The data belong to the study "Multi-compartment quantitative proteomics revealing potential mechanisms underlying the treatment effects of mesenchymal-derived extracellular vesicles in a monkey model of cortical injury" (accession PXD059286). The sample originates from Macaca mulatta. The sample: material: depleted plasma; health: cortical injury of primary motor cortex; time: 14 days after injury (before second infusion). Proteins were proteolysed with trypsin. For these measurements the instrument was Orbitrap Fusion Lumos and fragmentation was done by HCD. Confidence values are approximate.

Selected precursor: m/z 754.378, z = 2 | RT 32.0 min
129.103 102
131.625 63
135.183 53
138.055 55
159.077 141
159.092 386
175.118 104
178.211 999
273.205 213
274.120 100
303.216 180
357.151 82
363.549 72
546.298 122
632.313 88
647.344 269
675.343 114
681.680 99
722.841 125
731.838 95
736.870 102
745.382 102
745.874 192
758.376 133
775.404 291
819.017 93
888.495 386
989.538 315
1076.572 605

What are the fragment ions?
303.22 y2, 546.30 y4, 647.34 y5, 775.40 y6, 888.50 y7, 989.54 y8, 1076.57 y9, 675.34 y11 2+, 159.08 b2, 129.10 y1-H2O, 758.38 y6-NH3, 745.38 parent-H2O 2+, 745.87 parent-NH3 2+, 274.12 internal SW, 159.09 W immonium

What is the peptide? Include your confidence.
TGSWSTLQTQDRK
Reliability: 99%
Also possible: none in contention